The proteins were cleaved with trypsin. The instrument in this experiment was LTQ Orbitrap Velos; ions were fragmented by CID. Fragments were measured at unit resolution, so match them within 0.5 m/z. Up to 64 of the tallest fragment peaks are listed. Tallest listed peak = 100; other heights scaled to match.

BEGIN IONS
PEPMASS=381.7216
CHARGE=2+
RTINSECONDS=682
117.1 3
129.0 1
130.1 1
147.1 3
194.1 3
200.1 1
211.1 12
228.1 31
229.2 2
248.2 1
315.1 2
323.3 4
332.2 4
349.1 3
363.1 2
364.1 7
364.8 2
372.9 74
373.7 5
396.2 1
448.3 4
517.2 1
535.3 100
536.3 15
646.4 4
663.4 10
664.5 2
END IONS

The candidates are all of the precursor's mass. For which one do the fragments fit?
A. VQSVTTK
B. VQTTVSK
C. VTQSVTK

A, which is VQSVTTK. Matched b and y ions by option: 9 for A, 5 for B and 4 for C.

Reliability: high
What each peak is: 129.0 y1-H2O | 147.1 y1 | 200.1 a2 | 211.1 b2-NH3 | 228.1 b2 | 248.2 y2 | 323.3 y6-H2O(2+) | 349.1 y3 | 372.9 parent-H2O(2+) | 396.2 b4-H2O | 448.3 y4 | 517.2 y5-H2O | 535.3 y5 | 536.3 y5 13C | 646.4 y6-NH3 | 663.4 y6 | 664.5 y6 13C